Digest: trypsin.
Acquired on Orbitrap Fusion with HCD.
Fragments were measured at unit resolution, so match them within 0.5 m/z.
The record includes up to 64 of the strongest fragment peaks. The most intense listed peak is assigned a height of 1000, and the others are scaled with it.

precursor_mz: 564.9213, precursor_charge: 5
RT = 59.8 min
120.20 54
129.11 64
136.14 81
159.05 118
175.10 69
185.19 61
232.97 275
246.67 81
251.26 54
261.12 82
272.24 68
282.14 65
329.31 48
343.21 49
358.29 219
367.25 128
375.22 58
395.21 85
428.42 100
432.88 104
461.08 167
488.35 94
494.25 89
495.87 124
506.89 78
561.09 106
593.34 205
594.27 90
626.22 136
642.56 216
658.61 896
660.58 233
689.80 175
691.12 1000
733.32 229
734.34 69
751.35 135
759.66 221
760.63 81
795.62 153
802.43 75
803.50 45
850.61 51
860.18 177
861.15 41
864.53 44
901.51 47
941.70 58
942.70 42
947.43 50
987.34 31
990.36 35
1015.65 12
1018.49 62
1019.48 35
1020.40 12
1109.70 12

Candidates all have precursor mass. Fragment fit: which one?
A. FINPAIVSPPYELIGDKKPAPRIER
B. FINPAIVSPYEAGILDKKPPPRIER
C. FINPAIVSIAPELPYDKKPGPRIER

B, FINPAIVSPYEAGILDKKPPPRIER. For the b and y ions, the match counts are 10 for A, 16 for B and 8 for C.

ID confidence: 0.99
Fragment annotation:
y1	175.10
y7	864.53
y7^2	432.88
y9^2	561.09
y14^2	795.62
y15^2	860.18
y16^2	941.70
y17^2	990.36
y17^3	660.58
b2	261.12
b3	375.22
b3-17	358.29
imm(Y)	136.14